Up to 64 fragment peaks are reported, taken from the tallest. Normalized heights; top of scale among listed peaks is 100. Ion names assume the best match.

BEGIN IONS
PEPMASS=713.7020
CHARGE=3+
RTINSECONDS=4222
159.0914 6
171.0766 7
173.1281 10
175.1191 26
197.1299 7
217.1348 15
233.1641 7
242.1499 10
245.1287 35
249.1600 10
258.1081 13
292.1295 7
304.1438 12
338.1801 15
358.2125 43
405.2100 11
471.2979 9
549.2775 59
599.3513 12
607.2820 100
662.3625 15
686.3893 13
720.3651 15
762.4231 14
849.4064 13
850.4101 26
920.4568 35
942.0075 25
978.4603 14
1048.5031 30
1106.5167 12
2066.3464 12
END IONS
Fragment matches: 175.1191 -> y1 | 304.1438 -> y4^2+ | 338.1801 -> y2 | 358.2125 -> internal PFL | 405.2100 -> internal LQY | 471.2979 -> internal PFLL | 599.3513 -> internal PFLLQ | 607.2820 -> y4 | 720.3651 -> y5 | 849.4064 -> y6 | 978.4603 -> y7 | 1106.5167 -> y8
Assignment: ASPFLLQYIQEEIPD(+57.02)YR [weak]
Measured neutral mass: 2138.084 Da

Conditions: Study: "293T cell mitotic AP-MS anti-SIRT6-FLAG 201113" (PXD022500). The analysed material came from Homo sapiens. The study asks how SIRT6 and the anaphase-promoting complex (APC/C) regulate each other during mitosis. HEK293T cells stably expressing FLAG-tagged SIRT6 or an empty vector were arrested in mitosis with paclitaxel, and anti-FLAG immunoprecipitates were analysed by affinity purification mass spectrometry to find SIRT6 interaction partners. Conditions of this sample: strain: HEK293T; material: cells; treatment: paclitaxel (mitotic arrest); time: mitosis; medium: DMEM with 10% fetal bovine serum; extract: anti-FLAG immunoprecipitation, in-gel digest. Proteolytic enzyme: trypsin. Fragmentation by HCD; spectra measured on Q Exactive HF.